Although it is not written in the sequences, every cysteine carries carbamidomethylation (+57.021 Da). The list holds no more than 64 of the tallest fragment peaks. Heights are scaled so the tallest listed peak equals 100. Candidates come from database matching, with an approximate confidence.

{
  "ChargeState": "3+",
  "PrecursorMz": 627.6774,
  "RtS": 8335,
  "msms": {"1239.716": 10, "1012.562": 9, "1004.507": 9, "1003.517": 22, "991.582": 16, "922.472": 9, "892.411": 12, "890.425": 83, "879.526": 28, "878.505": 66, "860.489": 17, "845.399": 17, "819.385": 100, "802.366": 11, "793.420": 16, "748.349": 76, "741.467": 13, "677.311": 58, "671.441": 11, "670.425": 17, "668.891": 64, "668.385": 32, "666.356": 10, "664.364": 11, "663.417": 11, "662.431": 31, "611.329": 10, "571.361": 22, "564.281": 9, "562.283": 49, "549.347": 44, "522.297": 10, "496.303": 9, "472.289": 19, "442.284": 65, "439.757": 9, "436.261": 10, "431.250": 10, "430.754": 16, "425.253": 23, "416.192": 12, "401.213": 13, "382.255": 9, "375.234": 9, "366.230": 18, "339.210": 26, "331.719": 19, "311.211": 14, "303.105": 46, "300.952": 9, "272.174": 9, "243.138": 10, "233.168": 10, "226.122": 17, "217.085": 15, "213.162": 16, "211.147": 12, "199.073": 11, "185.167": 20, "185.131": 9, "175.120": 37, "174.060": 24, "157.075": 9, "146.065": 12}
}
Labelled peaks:
175.12: y1 +R
562.28: y4 +NCL
677.31: y5 +D
748.35: y6 +A
819.39: y7 +A
890.43: y8 +A
1003.52: y9 +L
226.12: b3 +PGA
339.21: b4 +L
436.26: b5 +P
549.35: b6 +L
662.43: b7 +L
878.51: b9 +SE
991.58: b10 +L
802.37: y7-NH3
860.49: b9-H2O
311.21: a4
185.13: internal AL
199.07: internal SE-H2O
211.15: internal LP
217.09: internal SE
243.14: internal EL
Ranked matches:
1. PGALPLLSELAAADNCLR, secure
Mass error: +14.8 ppm | Matched intensity: 51% | Backbone bonds with an ion: 12 of 17 | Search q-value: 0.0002 | Protein: Leucine-rich repeat-containing protein 47 (LRRC47, Q8N1G4) | Location: 175-192 | Species: Homo sapiens | Precursor neutral mass: 1880.010 Da | Order not shown by the fragments: P1-A3, S8-E9, N15-L17

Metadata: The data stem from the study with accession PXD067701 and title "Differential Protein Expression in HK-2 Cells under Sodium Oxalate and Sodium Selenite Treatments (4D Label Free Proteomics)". Taxon: Homo sapiens. Experimental condition: strain: HK-2; material: cells. Proteins were digested with trypsin. Fragmentation was carried out by HCD, with Q Exactive as the instrument.